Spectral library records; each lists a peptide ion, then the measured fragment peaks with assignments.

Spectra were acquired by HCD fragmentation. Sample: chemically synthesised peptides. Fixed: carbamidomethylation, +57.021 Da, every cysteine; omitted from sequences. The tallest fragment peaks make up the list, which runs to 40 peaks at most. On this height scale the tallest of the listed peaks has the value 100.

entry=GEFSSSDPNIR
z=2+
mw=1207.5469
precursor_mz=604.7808
120.0809[61] "imm(F)"
159.0765[14] "a2"
175.1190[7] "y1"
187.0714[47] "b2"
207.1128[10] "int(FS-CO)"
216.0980[6]
235.1076[23] "int(FS)"
286.1394[9]
289.1182[6]
304.1297[6]
334.1396[28] "b3"
376.1501[6]
385.6931[12] "y7-H2O 2+"
403.1615[7] "b4-H2O"
421.1717[19] "b4"
462.2690[9]
490.1934[8] "b5-H2O"
493.7383[14]
499.2987[90] "y4"
502.7436[18] "y9-H2O 2+"
511.7489[48] "y9 2+"
524.1994[7]
548.3146[13]
551.7935[8]
586.7687[11]
595.3080[10]
595.7759[25] "precursor-H2O 2+"
595.8273[17]
614.3255[28] "y5"
647.3831[11]
701.3577[56] "y6"
730.3844[6]
777.4333[6]
788.3896[85] "y7"
810.4478[13]
839.4014[9]
857.4097[7] "y8-H2O"
875.4218[100] "y8"
992.5244[7]
1022.4906[27] "y9"
Estimated probability: 99%

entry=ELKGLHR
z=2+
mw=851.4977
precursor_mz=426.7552
110.0713[22] "imm(H)"
112.0859[8] "imm(R-NH3)"
120.0809[12]
129.1023[100]
129.1127[4] "imm(R)"
130.0853[4]
157.1083[5] "y1-H2O"
158.0921[5] "y1-NH3"
173.1266[3]
175.1189[42] "y1"
183.1120[3]
189.1262[9]
197.1286[15]
200.1384[10]
201.1229[4]
205.1217[6]
215.1388[33] "a2"
225.1238[4] "b2-H2O"
228.1330[3]
242.1848[7] "int(LK)"
252.1455[6]
253.0882[4]
257.1968[4]
295.1504[8] "y2-NH3"
297.1779[9] "y5-NH3 2+"
305.6919[14] "y5 2+"
308.1713[8] "int(GLH)"
312.1777[16] "y2"
366.9085[17]
387.7358[3]
392.2267[5]
410.2388[8] "b4-H2O"
417.7497[9] "precursor-H2O 2+"
436.2688[5] "int(KGLH)"
447.2505[3]
465.2561[8] "y4-NH3"
482.2832[93] "y4"
592.3820[4]
593.3540[5] "y5-NH3"
610.3770[41] "y5"
Estimated probability: 98%

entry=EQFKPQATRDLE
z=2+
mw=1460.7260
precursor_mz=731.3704
120.0809[2] "imm(F)"
129.1024[10]
240.0979[5] "b2-H2O"
258.1084[10] "b2"
276.1706[17] "int(FK)"
359.1714[1]
387.1666[4] "b3-H2O"
405.1770[7] "b3"
465.2383[2] "y8 2+"
498.2377[1]
515.2630[3] "b4-H2O"
529.2855[6] "y9 2+"
532.2731[1] "y4"
533.2742[2] "b4"
543.7900[1] "b9 2+"
552.7949[1]
592.2992[2] "b10-H2O 2+"
593.7984[1]
601.3017[5] "b10 2+"
602.8183[8] "y10 2+"
615.7952[1]
633.3206[2] "y5"
648.8398[3] "b11-H2O 2+"
652.2928[1]
657.8444[8] "b11 2+"
658.8368[1]
666.8491[4] "y11 2+"
702.8510[2]
703.3522[2]
704.3586[3] "y6"
704.8451[3]
713.3620[2]
713.8544[6]
721.8221[3]
722.3658[100] "precursor-H2O 2+"
783.3721[1]
832.4170[1] "y7"
929.4691[61] "y8"
1057.5641[4] "y9"
1204.6323[5] "y10"
Estimated probability: 99%

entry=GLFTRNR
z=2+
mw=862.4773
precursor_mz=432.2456
112.0871[15] "imm(R-NH3)"
120.0809[56] "imm(F)"
129.1025[20]
143.1180[100] "a2"
157.1336[7]
171.1129[31] "b2"
175.1190[34] "y1"
272.1349[8] "y2-NH3"
273.6592[6] "y4 2+"
289.1621[13] "y2"
330.1685[5]
338.6798[27] "y5-NH3 2+"
347.1930[21] "y5 2+"
403.7315[12] "y6 2+"
410.2330[14]
414.7274[19]
423.2411[20] "precursor-H2O 2+"
423.7340[45] "precursor-NH3 2+"
428.2361[18] "y3-NH3"
486.2795[7]
490.2444[11]
504.2896[7]
529.2844[64] "y4-NH3"
536.2222[18]
546.3194[7]
555.2671[7]
575.3298[11] "b5"
590.2845[10]
590.7852[11]
633.3475[10]
634.3397[6]
651.3553[9]
658.3433[6]
659.3282[9]
661.3803[6] "a6"
676.3525[95] "y5-NH3"
689.3716[12] "b6"
690.3665[9]
693.3795[9] "y5"
707.3835[31]
Estimated probability: 98%

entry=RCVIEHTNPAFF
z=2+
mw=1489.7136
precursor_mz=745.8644
313.1542[5] "y2"
316.1654[4] "int(PAF)"
365.1488[6]
381.2500[8]
468.2825[8]
481.2450[31] "y4"
496.7406[3] "b8-H2O 2+"
505.7456[15] "b8 2+"
529.2950[4] "b4"
554.2716[9] "b9 2+"
561.2705[75]
575.7933[8]
581.2811[5] "b10-NH3 2+"
589.7906[85] "b10 2+"
595.2891[5] "y5"
610.3045[4]
628.3132[9]
649.3285[20]
654.3249[3] "b11-H2O 2+"
654.8163[4] "b11-NH3 2+"
658.3337[6] "b5"
663.3252[100] "b11 2+"
670.8033[2]
672.3295[3]
679.8178[2]
693.3199[4]
717.3421[2]
717.8560[2]
718.3427[3]
723.3557[3]
727.3853[5]
728.3563[3]
736.3614[6]
736.8598[32] "precursor-H2O 2+"
737.3566[41] "precursor-NH3 2+"
795.3913[6] "b6"
806.3995[2]
833.3869[4] "y7"
896.4442[6] "b7"
1010.4848[29] "b8"
Estimated probability: 99%

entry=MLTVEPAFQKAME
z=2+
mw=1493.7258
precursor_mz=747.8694
201.1234[8] "int(TV)"
217.1370[23] "a2"
231.0973[6]
245.1317[19] "b2"
279.1009[10] "y2"
316.1290[7]
318.1296[9]
328.1688[15] "b3-H2O"
330.1657[11] "int(TVE)"
334.1397[9]
346.1795[20] "b3"
397.2447[13]
427.2376[20] "b4-H2O"
431.2133[13]
435.1876[11]
445.2487[8] "b4"
457.2122[6]
478.2332[10] "y4"
508.2768[14]
516.3033[12]
522.2195[21]
526.2877[27]
544.2978[62]
546.2966[7] "a5"
556.2798[21] "b5-H2O"
572.3192[9] "int(PAFQK)"
574.2908[21] "b5"
608.8239[11] "b11 2+"
643.3551[7] "int(PAFQKA)"
712.3669[13]
730.3781[13]
738.8654[11] "precursor-H2O 2+"
739.3732[12] "precursor-H2O 2+ 13C"
774.3958[8]
921.4500[100] "y8"
1032.4827[9] "y9-H2O"
1050.4928[27] "y9"
1149.5603[10] "y10"
1216.6376[9] "b11"
1250.6080[14] "y11"
Estimated probability: 99%